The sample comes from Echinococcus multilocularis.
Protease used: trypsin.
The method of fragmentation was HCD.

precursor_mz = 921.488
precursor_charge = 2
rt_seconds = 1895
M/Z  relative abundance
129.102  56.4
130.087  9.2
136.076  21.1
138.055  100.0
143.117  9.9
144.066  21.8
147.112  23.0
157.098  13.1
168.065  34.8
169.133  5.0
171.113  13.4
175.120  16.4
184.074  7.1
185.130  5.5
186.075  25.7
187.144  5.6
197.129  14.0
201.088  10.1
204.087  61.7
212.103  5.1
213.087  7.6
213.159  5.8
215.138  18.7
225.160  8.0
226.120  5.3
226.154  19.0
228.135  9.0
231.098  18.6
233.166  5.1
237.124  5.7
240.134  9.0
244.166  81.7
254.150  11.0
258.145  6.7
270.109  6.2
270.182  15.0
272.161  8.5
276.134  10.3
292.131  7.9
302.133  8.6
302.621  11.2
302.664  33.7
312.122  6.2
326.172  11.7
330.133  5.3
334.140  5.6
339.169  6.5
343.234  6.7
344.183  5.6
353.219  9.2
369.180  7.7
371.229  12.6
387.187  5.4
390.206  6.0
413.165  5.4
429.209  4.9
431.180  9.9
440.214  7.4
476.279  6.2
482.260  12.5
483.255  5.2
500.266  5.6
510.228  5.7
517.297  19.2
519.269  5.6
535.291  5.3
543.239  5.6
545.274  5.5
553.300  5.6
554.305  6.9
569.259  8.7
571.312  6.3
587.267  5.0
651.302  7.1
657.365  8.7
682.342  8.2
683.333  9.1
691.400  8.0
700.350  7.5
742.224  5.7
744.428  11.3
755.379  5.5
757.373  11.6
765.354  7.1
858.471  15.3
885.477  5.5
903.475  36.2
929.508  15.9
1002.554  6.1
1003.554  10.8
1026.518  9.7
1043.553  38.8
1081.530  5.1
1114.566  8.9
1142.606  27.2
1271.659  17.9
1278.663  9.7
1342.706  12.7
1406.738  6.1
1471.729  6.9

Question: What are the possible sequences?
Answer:
1. GVLTEAEVNANGGLSSVPK 0.99

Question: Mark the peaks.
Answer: 129.10: a2; 130.09: y1-NH3; 147.11: y1; 157.10: b2; 226.15: y2-H2O; 228.14: GGL internal; 240.13: GLS-H2O internal; 244.17: y2; 258.15: GLS internal; 270.18: b3; 302.13: TEA internal; 326.17: LTE-H2O internal; 343.23: y3; 344.18: LTE internal; 353.22: b4-H2O; 371.23: b4; 431.18: TEAE internal; 482.26: b5-H2O; 500.27: b5; 517.30: y5; 553.30: b6-H2O; 571.31: b6; 682.34: b7-H2O; 700.35: b7; 744.43: y8; 858.47: y9; 929.51: y10; 1026.52: y11-NH3; 1043.55: y11; 1081.53: b11-NH3; 1142.61: y12; 1271.66: y13; 1342.71: y14; 1471.73: y15

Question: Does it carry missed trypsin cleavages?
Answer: The peptide contains none.

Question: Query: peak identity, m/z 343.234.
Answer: m/z 343.234 is labelled y3, which refers to the last 3 residues (VPK), charge 1+.

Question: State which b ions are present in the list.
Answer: b2, b3, b4, b5, b6 and b7.